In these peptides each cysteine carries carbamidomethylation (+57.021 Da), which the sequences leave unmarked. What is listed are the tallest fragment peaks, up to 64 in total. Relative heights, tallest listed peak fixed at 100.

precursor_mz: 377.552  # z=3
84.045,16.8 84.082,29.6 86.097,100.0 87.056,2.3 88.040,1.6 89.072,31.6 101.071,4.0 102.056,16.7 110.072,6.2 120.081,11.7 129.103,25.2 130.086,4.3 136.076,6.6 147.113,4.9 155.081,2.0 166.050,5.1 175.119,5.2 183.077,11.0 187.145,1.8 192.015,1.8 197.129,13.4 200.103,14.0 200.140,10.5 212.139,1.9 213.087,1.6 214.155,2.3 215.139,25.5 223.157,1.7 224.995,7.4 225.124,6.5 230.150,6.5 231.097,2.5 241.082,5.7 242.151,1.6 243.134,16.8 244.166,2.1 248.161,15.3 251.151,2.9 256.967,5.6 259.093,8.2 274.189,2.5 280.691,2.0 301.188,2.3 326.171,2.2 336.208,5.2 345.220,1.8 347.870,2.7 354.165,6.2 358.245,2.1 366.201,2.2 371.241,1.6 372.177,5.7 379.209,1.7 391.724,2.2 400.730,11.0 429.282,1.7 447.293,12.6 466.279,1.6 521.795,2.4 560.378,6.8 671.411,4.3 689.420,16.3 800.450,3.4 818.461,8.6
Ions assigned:
m/z 84.045: imm E-H2O
m/z 84.082: imm K-NH3
m/z 86.097: imm L/I
m/z 101.071: imm Q
m/z 102.056: imm E
m/z 129.103: y1-H2O
m/z 130.086: y1-NH3
m/z 147.113: y1
m/z 183.077: b2-NH3
m/z 200.103: b2
m/z 200.140: AK internal
m/z 214.155: QL-CO internal
m/z 215.139: LE-CO internal
m/z 225.124: LE-H2O internal
m/z 230.150: y2-H2O
m/z 231.097: EE-CO internal
m/z 241.082: EE-H2O internal
m/z 242.151: QL internal
m/z 243.134: LE internal
m/z 248.161: y2
m/z 259.093: EE internal
m/z 280.691: y5 2+
m/z 301.188: AKT internal
m/z 336.208: y6-H2O 2+
m/z 354.165: LEE-H2O internal
m/z 358.245: y3-H2O
m/z 372.177: LEE internal
m/z 400.730: y7-H2O 2+
m/z 429.282: y4-H2O
m/z 447.293: y4
m/z 466.279: y8 2+
m/z 521.795: y9-NH3 2+
m/z 560.378: y5
m/z 671.411: y6-H2O
m/z 689.420: y6
m/z 800.450: y7-H2O
m/z 818.461: y7
Leading candidate: AQLEEIAKTK (99%)
Theoretical neutral mass: 1129.6343 Da | Residues whose order the peaks leave open: A1-Q2, A7-K8

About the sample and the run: Proteolysis was carried out with trypsin. The peptide ions were fragmented by HCD; the mass spectrometer was Q Exactive HF.